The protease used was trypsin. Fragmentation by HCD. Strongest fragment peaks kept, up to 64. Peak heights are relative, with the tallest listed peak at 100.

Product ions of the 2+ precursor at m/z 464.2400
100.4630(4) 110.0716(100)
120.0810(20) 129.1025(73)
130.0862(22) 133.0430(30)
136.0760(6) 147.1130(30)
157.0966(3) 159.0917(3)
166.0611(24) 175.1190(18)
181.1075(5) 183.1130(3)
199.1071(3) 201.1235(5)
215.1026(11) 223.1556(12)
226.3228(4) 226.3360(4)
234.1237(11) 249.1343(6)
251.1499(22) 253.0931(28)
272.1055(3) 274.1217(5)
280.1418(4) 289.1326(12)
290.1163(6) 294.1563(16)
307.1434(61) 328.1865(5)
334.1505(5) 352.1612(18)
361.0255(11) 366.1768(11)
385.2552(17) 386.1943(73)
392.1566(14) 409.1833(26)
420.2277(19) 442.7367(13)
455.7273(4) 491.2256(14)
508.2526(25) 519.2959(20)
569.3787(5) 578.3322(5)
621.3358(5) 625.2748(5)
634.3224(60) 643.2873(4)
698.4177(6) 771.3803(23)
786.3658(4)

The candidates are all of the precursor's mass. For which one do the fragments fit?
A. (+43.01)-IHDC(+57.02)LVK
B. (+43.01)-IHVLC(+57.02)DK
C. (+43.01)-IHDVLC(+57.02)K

C

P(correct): 90%
Identified fragments:
- Imm-H, 110.0716
- a1, 129.1025
- y1-17, 130.0862
- Imm-C(cam), 133.0430
- y1, 147.1130
- b1, 157.0966
- internal DV, 215.1026
- internal HD, 253.0931
- internal LC(+57.02), 274.1217
- y2-18, 289.1326
- y2-17, 290.1163
- b2, 294.1563
- y2, 307.1434
- internal DVL, 328.1865
- internal HDV, 352.1612
- y6(2+), 386.1943
- b3, 409.1833
- y3, 420.2277
- parent-17(2+), 455.7273
- b4, 508.2526
- y4, 519.2959
- b5, 621.3358
- y5, 634.3224
- y6, 771.3803